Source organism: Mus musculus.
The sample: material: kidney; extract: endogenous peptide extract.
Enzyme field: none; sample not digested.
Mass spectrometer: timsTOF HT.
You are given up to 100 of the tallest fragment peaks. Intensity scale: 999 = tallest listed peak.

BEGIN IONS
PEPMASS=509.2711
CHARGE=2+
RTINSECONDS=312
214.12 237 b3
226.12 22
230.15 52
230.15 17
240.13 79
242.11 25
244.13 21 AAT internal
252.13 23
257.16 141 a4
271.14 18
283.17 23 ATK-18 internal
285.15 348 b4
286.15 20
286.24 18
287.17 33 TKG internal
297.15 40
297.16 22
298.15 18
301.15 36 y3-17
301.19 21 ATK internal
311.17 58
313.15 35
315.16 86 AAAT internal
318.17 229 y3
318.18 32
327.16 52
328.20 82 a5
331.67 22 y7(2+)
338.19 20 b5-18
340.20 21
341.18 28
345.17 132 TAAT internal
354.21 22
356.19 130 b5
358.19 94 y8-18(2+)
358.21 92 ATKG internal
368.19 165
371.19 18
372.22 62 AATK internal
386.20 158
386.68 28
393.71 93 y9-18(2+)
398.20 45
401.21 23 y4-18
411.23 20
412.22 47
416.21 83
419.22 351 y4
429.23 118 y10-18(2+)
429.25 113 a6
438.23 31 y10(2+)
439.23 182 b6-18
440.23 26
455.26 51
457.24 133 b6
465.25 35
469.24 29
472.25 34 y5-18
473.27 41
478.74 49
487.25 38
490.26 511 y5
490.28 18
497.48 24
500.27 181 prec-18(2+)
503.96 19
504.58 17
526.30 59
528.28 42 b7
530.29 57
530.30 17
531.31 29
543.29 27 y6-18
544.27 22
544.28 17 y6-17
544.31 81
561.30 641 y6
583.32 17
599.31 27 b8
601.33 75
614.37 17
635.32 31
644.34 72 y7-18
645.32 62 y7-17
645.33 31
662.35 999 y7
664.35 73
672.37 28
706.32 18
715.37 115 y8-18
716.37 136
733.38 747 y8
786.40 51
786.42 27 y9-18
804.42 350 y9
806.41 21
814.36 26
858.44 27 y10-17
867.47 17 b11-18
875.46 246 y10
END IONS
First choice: AAAAATAATKGN (99%)
Modifications: none | Formula: C41H72N14O16 | Calculated monoisotopic mass: 1016.5251 Da | Mass error: +2.5 ppm | Matched intensity: 75% | Bond coverage: 8 of 11 | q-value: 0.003 | Protein: Very-long-chain (3R)-3-hydroxyacyl-CoA dehydratase 2 (Hacd2, Q9D3B1) | Residues: 2-13 | Taxon: Mus musculus | Neutral mass: 1016.528 Da | Order not shown by the fragments: K10-N12